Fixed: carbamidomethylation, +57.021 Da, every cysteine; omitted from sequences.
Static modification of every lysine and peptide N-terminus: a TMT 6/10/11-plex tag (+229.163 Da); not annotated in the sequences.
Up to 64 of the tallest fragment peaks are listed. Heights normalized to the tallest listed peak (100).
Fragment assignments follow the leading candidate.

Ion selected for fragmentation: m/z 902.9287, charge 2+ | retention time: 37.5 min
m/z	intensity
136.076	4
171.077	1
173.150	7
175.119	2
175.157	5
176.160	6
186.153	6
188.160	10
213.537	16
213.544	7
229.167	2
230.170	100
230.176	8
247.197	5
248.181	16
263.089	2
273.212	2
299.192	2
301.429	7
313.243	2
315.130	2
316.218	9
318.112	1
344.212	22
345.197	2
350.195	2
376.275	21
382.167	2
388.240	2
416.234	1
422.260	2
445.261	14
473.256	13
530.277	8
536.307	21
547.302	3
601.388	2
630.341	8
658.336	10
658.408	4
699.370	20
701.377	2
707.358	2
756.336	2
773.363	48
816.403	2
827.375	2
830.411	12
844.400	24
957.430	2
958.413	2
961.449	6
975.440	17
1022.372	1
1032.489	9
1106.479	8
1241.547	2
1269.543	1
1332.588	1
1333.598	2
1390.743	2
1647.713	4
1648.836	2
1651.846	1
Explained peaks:
376.28 → y1+
536.31 → y2+
699.37 → y3+
830.41 → y4+
961.45 → y5+
1032.49 → y6+
1332.59 → y9+
344.21 → b1+
473.26 → b2+
530.28 → b3+
658.34 → b4+
773.36 → b5+
844.40 → b6+
975.44 → b7+
1106.48 → b8+
1269.54 → b9+
756.34 → b5-NH3+
827.38 → b6-NH3+
957.43 → b7-H2O+
958.41 → b7-NH3+
316.22 → a1+
445.26 → a2+
630.34 → a4+
816.40 → a6+
1241.55 → a9+
263.09 → internal MM
315.13 → internal EGQ
318.11 → internal DAM
136.08 → Y immonium
230.17 → cleaved tag
1333.60 → y9+ iso1
Peptide: NEGQDAMMYCK (confidence 0.99)
Matched intensity: 74%
Protein: Neuroplastin (Nptn, P97300)
Organism: Mus musculus
Order not fixed by the main ion series: none

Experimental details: The specimen is from Mus musculus. The sample: run type: fraction series; material: hippocampus; time: 12 months of age; extract: RIPA-insoluble fraction (8 M urea, 2% SDS); tmt mix: wild type and N40K transgenic; fraction: 33. Enzyme: trypsin. Precursors were fragmented using HCD; instrument: Q Exactive HF.